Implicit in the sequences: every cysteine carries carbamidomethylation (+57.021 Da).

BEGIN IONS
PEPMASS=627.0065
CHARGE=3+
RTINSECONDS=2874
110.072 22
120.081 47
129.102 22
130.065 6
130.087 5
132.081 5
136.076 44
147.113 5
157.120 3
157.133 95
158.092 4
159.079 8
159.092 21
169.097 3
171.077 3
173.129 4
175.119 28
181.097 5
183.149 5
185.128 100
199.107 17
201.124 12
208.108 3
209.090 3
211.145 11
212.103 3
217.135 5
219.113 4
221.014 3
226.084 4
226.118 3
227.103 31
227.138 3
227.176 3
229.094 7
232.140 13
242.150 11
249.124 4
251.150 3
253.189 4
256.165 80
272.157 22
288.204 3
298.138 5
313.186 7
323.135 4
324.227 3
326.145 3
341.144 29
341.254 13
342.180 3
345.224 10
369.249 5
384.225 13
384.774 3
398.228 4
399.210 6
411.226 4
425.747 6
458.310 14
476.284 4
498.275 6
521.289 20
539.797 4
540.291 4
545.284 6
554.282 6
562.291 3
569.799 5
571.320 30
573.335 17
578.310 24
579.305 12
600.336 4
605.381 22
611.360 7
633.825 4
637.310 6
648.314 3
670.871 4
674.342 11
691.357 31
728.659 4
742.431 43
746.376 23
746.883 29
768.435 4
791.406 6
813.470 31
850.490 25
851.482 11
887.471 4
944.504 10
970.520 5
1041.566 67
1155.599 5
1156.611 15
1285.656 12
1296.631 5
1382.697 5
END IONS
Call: AIALQPENPMAHFLLGR at M+1, probability 0.90
Calculated mass: 1876.9982 Da; Matched intensity: 65%; Backbone bonds with an ion: 14 of 16; Species: Homo sapiens
Fragment ions: 110.072 is imm H, 120.081 is imm F, 157.133 is a2, 158.092 is y1-NH3, 175.119 is y1, 185.128 is b2, 199.107 is PE-CO internal, 209.090 is PE-H2O internal, 212.103 is NP internal, 226.118 is QP internal, 227.103 is PE internal, 227.176 is LL internal, 232.140 is y2, 242.150 is LQ internal, 256.165 is b3, 313.186 is ALQ internal, 323.135 is PEN-H2O internal, 341.144 is PEN internal, 341.254 is a4, 345.224 is y3, 369.249 is b4, 458.310 is y4, 521.289 is y9^2, 569.799 is y10-NH3^2, 578.310 is y10^2, 605.381 is y5, 633.825 is y11-H2O^2, 637.310 is b12^2, 691.357 is y12^2, 742.431 is y6, 746.376 is y13-H2O^2, 746.883 is y13-NH3^2, 813.470 is y7, 944.504 is y8, 1041.566 is y9, 1155.599 is y10, 1156.611 is y10 M+1

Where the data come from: Origin (species): Homo sapiens. Peptides were generated by digestion with trypsin. The method of fragmentation was HCD.